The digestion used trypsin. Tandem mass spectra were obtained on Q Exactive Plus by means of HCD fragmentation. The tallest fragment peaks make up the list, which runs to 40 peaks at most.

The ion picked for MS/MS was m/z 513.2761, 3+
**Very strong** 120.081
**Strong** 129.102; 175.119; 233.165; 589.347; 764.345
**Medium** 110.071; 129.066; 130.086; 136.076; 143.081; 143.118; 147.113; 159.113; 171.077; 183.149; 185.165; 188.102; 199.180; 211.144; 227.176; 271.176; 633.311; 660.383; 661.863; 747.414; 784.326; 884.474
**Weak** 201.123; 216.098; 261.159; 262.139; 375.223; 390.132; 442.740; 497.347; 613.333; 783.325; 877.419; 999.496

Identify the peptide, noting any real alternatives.
NTPLLDHSAPFVAR
Est. probability: 0.99

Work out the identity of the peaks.
y1 (175.12) | y5 (589.35) | y6 (660.38) | y7 (747.41) | y8 (884.47) | y8++ (442.74) | y9 (999.50) | y11++ (613.33) | y12++ (661.86) | b2 (216.10) | a2 (188.10) | internal-PL-CO (183.15) | internal-LL-CO (199.18) | internal-PL (211.14) | internal-LL (227.18) | Imm-H (110.07) | Imm-F (120.08)

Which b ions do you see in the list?
b2.

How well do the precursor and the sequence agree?
The error is +1.0 ppm, given a calculated m/z of 513.2756.